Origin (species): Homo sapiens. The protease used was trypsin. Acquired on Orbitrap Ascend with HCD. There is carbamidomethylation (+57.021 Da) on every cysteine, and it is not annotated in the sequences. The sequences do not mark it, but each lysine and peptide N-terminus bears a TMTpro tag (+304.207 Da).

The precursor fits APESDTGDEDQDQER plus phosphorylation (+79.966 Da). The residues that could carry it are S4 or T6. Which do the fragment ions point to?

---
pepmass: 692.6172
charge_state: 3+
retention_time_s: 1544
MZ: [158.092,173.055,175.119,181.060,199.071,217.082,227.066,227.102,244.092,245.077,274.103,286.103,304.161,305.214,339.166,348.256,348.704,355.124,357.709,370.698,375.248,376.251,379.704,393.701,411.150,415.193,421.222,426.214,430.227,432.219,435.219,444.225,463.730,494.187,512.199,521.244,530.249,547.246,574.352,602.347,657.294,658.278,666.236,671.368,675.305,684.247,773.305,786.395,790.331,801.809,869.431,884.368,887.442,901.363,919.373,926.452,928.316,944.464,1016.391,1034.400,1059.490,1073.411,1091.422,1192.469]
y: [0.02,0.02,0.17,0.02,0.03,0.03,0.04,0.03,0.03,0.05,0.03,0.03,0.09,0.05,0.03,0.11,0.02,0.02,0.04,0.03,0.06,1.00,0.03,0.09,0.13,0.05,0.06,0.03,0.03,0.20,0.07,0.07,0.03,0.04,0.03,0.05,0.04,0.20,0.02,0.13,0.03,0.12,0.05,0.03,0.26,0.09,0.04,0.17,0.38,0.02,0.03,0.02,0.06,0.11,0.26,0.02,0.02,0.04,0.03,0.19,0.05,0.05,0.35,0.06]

S4 carries the modification: APES(ph)DTGDEDQDQER. Putting the modification on S4 matches b5 at 884.368 and y10 at 1192.469; putting it on T6 does not.

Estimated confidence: 99%
What each peak is: 158.092 [y1-NH3] | 173.055 [internal-GD] | 175.119 [y1] | 199.071 [internal-DT-H2O] | 217.082 [internal-DT] | 227.066 [internal-DE-H2O] | 227.102 [internal-PE] | 244.092 [internal-DQ] | 245.077 [internal-DE] | 274.103 [internal-DTG] | 304.161 [y2] | 305.214 [whole tag] | 348.256 [a1] | 376.251 [b1] | 415.193 [y3-NH3] | 432.219 [y3] | 547.246 [y4] | 574.352 [a3] | 602.347 [b3] | 657.294 [y5-H2O] | 658.278 [y5-NH3] | 671.368 [b4-H3PO4] | 675.305 [y5] | 773.305 [y6-NH3] | 786.395 [b5-H3PO4] | 790.331 [y6] | 801.809 [y14-H3PO4^2] | 884.368 [b5] | 887.442 [b6-H3PO4] | 901.363 [y7-H2O] | 919.373 [y7] | 944.464 [b7-H3PO4] | 1016.391 [y8-H2O] | 1034.400 [y8] | 1059.490 [b8-H3PO4] | 1073.411 [y9-H2O] | 1091.422 [y9] | 1192.469 [y10]